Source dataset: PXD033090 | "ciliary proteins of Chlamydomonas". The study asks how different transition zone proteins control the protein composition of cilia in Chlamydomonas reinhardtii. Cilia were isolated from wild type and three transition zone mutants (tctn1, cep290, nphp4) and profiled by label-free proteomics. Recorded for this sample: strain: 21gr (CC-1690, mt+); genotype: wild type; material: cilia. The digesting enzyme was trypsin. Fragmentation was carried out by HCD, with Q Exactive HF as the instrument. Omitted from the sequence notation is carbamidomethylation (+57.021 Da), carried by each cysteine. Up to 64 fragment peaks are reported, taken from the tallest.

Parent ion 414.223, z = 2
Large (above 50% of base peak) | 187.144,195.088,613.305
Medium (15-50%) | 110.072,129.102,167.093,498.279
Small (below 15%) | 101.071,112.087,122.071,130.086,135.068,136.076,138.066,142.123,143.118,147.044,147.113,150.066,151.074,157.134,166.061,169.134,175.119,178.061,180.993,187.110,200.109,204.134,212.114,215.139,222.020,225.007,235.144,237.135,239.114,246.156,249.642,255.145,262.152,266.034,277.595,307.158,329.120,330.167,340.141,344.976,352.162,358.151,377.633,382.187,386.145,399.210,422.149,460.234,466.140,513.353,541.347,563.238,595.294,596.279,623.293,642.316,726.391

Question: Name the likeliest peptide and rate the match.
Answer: TIDVHSR
Estimated confidence: very high, 99%

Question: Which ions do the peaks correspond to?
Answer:
| m/z | ion |
|---|---|
| 175.119 | y1 |
| 262.152 | y2 |
| 399.210 | y3 |
| 498.279 | y4 |
| 249.642 | y4++ |
| 613.305 | y5 |
| 307.158 | y5++ |
| 726.391 | y6 |
| 215.139 | b2 |
| 330.167 | b3 |
| 382.187 | y3-NH3 |
| 595.294 | y5-H2O |
| 596.279 | y5-NH3 |
| 187.144 | a2 |
| 237.135 | internal-VH |
| 352.162 | internal-DVH |
| 110.072 | Imm-H |
| 112.087 | Imm-R-NH3 |